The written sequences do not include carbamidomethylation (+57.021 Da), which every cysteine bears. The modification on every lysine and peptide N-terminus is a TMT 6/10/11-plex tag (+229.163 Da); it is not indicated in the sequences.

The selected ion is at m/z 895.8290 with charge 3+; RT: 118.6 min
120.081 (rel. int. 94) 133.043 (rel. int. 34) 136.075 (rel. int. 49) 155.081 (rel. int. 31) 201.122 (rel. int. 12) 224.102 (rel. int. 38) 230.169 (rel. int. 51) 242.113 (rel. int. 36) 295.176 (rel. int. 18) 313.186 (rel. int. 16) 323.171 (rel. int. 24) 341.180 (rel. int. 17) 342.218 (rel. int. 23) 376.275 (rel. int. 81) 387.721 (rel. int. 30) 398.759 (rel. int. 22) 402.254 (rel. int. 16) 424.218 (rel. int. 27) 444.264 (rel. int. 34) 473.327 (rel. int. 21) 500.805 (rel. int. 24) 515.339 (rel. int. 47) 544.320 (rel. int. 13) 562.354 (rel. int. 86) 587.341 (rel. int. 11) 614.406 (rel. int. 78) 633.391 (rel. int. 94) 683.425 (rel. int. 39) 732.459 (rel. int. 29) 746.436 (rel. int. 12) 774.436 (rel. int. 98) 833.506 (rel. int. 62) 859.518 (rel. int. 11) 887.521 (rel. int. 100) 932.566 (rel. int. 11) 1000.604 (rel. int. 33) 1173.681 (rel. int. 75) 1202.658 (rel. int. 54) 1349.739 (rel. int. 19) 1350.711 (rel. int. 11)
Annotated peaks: {"b(6)": 887.52, "b(5)": 774.44, "y(3)": 633.39, "imm(F)": 120.08, "y(2)": 562.35, "y(1)": 376.28, "b(4)": 614.41, "y(9)": 1173.68, "y(5)": 833.51, "b(9)": 1202.66, "whole tag": 230.17, "imm(Y)": 136.08, "b(3)": 515.34, "internal-PGS-H2O": 224.10, "internal-PGS": 242.11, "imm(C(cam))": 133.04, "b(7)": 1000.60, "internal-PG": 155.08, "y(4)": 732.46, "b(10)": 1349.74, "internal-PGSV": 341.18, "b(2)": 402.25, "internal-IS": 201.12, "y(9)++": 587.34, "y(6)": 932.57}
Peptide call: ATLVCLISDFYPGSVTVAWK
Estimated probability: 0.99
Close rivals: n/a
Mods: only the fixed ones | Theoretical neutral mass: 2684.4653 Da | Explained intensity: 79% | Bond coverage: 15 of 19 | Observed mass: 2684.465 Da

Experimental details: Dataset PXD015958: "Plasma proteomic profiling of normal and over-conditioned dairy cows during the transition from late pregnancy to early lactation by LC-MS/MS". The sample material stems from Bos taurus. The sample: strain: Holstein; material: blood plasma. Peptides were produced with trypsin as the protease. MS used: Q Exactive Plus.